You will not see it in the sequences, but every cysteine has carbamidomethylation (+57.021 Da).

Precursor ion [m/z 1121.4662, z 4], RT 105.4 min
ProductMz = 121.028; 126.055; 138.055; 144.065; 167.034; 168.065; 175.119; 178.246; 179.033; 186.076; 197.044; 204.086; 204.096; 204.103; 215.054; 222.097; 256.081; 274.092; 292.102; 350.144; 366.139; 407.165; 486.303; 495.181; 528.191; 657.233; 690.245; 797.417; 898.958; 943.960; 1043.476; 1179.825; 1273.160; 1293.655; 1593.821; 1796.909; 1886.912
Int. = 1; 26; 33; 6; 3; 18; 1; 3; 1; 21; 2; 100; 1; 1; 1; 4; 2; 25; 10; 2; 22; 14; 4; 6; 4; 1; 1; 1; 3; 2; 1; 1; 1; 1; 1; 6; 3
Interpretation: unassigned
Observed mass: 4481.836 Da

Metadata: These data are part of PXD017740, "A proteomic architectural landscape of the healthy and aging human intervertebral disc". organism=Homo sapiens. The sample: material: intervertebral disc; extract: 4M guanidine hydrochloride extract, tryptic peptides; fraction: high pH reversed-phase fraction 2. Digestion was done with trypsin. Which instrument and fragmentation? Orbitrap Fusion Lumos and HCD.